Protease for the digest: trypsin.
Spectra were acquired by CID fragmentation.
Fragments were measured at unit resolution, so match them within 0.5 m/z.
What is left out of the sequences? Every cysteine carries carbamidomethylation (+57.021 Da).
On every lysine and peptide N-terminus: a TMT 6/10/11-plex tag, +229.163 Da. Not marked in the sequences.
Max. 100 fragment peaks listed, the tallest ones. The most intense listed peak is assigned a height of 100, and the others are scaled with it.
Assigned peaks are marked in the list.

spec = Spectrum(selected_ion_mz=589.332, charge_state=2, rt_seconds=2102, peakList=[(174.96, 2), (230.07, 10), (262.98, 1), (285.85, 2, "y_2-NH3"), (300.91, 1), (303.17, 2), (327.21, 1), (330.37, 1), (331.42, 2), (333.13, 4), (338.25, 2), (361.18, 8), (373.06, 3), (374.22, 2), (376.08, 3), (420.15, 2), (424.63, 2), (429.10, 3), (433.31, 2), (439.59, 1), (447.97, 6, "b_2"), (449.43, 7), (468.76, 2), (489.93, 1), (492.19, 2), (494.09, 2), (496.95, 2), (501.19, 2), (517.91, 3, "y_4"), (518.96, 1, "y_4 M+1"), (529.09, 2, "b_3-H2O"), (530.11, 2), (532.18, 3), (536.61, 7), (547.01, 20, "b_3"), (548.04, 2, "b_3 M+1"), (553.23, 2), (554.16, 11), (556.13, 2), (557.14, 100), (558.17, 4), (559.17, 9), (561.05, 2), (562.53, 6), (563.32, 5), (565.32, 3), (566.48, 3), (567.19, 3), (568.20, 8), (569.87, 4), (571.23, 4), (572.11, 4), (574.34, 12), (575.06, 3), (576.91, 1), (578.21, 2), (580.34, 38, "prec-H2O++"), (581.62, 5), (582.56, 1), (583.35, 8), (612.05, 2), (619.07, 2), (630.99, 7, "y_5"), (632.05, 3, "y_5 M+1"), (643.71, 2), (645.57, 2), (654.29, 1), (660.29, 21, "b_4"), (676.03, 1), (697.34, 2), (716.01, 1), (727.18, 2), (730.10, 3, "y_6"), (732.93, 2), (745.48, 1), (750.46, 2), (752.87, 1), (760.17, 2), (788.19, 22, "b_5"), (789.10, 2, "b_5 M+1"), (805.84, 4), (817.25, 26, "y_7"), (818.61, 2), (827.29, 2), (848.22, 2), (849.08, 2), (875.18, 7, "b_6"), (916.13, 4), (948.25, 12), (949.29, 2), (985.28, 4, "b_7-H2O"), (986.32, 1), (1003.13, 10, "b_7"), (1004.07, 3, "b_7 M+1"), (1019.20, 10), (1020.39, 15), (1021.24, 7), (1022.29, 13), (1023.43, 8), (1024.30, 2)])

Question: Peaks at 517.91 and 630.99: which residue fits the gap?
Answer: A difference of 113.08 is observed; it matches leucine or isoleucine (L/I), residue mass 113.08.

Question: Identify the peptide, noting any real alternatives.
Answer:
1) MSVLQSQR (confidence 0.99)

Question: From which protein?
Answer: Histone-lysine N-methyltransferase SETDB1 (Setdb1, O88974), residues 1096 to 1103.

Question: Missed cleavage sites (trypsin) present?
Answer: No, none.